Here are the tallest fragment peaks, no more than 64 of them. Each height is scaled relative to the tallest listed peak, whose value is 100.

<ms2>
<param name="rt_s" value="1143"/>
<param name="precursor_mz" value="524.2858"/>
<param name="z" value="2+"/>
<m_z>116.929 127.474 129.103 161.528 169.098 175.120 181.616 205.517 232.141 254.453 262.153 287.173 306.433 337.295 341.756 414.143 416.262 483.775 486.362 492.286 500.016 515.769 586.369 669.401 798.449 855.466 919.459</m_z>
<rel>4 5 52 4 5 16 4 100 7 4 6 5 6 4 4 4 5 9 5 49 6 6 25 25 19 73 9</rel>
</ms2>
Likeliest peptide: KGEM[Oxidation]GLALGR
Confidence in the match: very high
Modified residues: oxidation on M4
Monoisotopic mass: 1046.5543 Da
Intensity explained: 51%
Bonds covered: 4 of 9
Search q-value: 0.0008
Source protein: Probable transcription termination protein NusA (nusA, Q8U0M7)
Protein positions: 42-51
Annotation: 855.466: y9-CH4SO, 492.286: prec-CH4SO 2+, 586.369: y6, 669.401: y7-CH4SO, 798.449: y8-CH4SO, 175.120: y1, 232.141: y2, 515.769: prec-NH3 2+, 169.098: b2-NH3, 287.173: a3, 416.262: y4

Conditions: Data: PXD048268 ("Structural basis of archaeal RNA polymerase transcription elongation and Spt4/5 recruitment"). The biological material was derived from Pyrococcus furiosus. Sample details: material: His-tag affinity eluate from cell lysate; genotype: His-tagged rpoD (RNA polymerase subunit D); treatment: pulldown bait: His-tagged RNA polymerase; time: 12 hours growth; medium: half-strength SME with yeast extract, peptone, pyruvate; setting: 95 °C, anaerobic. Enzyme used for proteolysis: trypsin. The mass spectrometer used for acquisition was Q Exactive HF.